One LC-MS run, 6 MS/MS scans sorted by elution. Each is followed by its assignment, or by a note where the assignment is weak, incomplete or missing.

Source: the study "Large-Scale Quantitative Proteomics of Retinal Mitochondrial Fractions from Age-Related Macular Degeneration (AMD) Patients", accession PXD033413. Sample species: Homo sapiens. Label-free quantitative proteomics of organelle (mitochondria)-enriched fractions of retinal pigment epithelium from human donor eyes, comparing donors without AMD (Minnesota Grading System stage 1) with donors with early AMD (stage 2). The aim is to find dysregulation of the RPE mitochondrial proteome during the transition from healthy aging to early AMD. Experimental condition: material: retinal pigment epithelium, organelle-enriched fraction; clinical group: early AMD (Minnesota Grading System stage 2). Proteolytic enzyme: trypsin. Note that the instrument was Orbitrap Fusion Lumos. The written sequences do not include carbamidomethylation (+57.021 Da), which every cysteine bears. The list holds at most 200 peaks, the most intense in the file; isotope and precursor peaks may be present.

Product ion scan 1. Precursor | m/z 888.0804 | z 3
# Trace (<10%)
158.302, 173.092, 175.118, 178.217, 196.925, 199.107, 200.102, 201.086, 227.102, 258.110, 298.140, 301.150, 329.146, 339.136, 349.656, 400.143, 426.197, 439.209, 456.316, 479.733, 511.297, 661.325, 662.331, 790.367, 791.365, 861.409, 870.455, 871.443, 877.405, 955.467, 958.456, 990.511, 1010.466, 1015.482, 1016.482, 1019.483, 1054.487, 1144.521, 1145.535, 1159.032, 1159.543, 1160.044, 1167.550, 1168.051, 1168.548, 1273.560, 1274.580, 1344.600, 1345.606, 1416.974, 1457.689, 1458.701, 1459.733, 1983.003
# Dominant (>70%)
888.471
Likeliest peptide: GAAEPEAQLSNHLAEEGPAEGSGE[Methyl]AAR 0.80
Assignments: [(173.092, "internal AE-CO"), (175.118, "y1"), (199.107, "internal EP-CO"), (200.102, "b3"), (201.086, "internal AE"), (227.102, "internal EP"), (258.110, "internal AEG"), (298.140, "internal AEP"), (301.150, "a4"), (329.146, "b4"), (426.197, "b5"), (479.733, "y10 2+"), (661.325, "y7"), (662.331, "y7 isotope"), (790.367, "y8"), (791.365, "y8 isotope"), (861.409, "y9"), (958.456, "y10"), (1010.466, "y20-NH3 2+"), (1015.482, "y11"), (1016.482, "y11 isotope"), (1144.521, "y12"), (1145.535, "y12 isotope"), (1159.032, "y23-NH3 2+"), (1159.543, "y23-NH3 2+ isotope"), (1160.044, "y23-NH3 2+ 2nd isotope"), (1167.550, "y23 2+"), (1168.051, "y23 2+ isotope"), (1168.548, "y23 2+ 2nd isotope"), (1273.560, "y13"), (1344.600, "y14"), (1345.606, "y14 isotope"), (1457.689, "y15"), (1458.701, "y15 isotope")]

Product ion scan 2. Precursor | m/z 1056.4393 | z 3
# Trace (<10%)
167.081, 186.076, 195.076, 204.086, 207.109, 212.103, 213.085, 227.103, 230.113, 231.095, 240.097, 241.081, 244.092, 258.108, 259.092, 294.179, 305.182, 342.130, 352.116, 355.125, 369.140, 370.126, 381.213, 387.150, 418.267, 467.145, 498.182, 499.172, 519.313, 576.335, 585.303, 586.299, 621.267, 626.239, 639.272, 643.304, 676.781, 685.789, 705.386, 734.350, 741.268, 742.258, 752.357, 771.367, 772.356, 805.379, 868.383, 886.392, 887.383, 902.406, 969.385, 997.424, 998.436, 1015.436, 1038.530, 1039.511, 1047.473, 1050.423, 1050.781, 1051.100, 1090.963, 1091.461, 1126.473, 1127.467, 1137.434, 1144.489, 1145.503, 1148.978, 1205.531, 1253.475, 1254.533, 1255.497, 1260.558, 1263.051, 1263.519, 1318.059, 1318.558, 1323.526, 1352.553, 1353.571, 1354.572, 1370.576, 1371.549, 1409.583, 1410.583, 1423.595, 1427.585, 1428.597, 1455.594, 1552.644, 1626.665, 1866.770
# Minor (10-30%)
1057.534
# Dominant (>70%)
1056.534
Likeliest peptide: unknown

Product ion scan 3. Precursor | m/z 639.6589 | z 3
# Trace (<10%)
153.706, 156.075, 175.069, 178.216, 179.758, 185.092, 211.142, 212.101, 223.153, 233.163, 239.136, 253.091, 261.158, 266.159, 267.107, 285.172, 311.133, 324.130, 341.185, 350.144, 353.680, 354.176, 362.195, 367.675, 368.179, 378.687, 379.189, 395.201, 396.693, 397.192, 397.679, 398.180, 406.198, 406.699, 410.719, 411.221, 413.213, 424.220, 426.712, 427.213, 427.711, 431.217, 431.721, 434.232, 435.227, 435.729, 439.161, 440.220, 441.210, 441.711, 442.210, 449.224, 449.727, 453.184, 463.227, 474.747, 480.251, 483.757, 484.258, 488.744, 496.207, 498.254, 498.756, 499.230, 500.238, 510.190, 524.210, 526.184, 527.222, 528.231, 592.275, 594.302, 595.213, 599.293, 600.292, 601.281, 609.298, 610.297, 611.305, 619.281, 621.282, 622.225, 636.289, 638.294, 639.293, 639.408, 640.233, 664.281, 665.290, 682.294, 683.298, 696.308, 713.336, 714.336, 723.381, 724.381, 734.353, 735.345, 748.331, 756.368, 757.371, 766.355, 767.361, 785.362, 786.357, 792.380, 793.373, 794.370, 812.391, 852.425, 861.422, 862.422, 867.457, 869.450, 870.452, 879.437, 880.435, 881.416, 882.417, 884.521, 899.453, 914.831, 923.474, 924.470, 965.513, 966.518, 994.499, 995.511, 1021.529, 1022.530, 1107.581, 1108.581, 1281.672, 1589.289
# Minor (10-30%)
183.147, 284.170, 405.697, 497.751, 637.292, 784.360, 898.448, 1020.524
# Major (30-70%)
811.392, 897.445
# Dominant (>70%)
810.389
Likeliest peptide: unknown

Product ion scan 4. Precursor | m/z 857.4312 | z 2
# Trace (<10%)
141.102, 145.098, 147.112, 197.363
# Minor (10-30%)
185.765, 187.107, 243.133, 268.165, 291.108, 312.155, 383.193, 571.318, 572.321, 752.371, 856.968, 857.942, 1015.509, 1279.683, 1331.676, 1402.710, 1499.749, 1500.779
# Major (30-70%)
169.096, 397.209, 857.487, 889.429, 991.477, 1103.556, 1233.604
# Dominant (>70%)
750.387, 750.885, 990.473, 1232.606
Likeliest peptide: DVPAVEITHTFWE[Methyl]R 0.60; DVPAVEITHTFWER[Methyl] 0.25
Positional isomers that this scan does not fully resolve.
Source protein: Amine oxidase [flavin-containing] A (MAOA, P21397)
Species: Homo sapiens
Assignments (best match): [(141.102, "internal PA-CO"), (169.096, "internal PA"), (187.107, "a2"), (243.133, "internal EI"), (268.165, "internal VPA"), (312.155, "b3"), (383.193, "b4"), (397.209, "internal PAVE"), (750.387, "y12 2+"), (750.885, "y12 2+ isotope"), (752.371, "y5"), (889.429, "y6"), (990.473, "y7"), (991.477, "y7 isotope"), (1103.556, "y8"), (1232.606, "y9"), (1233.604, "y9 isotope"), (1331.676, "y10"), (1402.710, "y11"), (1499.749, "y12")]

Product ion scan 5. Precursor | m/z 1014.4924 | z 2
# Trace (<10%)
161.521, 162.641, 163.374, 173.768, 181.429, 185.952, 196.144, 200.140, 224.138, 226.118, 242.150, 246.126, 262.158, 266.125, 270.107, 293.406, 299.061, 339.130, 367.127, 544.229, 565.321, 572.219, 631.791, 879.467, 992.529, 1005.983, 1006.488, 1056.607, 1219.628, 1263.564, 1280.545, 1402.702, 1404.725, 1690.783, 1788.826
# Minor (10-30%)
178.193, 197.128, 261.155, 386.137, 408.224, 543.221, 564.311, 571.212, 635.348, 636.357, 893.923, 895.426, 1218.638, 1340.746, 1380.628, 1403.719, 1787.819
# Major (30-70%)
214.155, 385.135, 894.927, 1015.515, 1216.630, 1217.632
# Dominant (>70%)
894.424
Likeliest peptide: QLPN[Deamidated]GDWPQENIAGVFNK 0.85
Chemical formula: C91H134N24O29
Source protein: Lanosterol synthase (LSS, P48449)
Species: Homo sapiens
Assignments: [(214.155, "a2"), (224.138, "b2-H2O"), (242.150, "b2"), (261.155, "y2"), (262.158, "y2 isotope"), (270.107, "internal PN[Deamidated]G"), (385.135, "internal PN[Deamidated]GD"), (386.137, "internal PN[Deamidated]GD isotope"), (408.224, "y3"), (564.311, "y5"), (571.212, "internal PN[Deamidated]GDW"), (635.348, "y6"), (636.357, "y6 isotope"), (893.923, "y16 2+"), (1005.983, "prec-NH3 2+"), (1006.488, "prec-NH3 2+ isotope"), (1216.630, "y11"), (1280.545, "b11"), (1402.702, "y12")]

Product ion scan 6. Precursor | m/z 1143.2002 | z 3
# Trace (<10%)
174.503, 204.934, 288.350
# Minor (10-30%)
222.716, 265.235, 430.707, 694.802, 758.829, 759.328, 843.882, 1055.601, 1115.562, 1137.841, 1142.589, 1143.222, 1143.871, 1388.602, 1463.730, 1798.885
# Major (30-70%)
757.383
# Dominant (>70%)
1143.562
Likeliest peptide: [Glu->pyro-Glu]-EGSTHNWQHITDQIGMFCFTGLKPEQVER 0.30
Assignments: [(694.802, "b12 2+"), (757.383, "y6"), (758.829, "b13 2+"), (759.328, "b13 2+ isotope"), (843.882, "b15 2+"), (1055.601, "y9"), (1388.602, "b12"), (1463.730, "y12"), (1798.885, "y15")]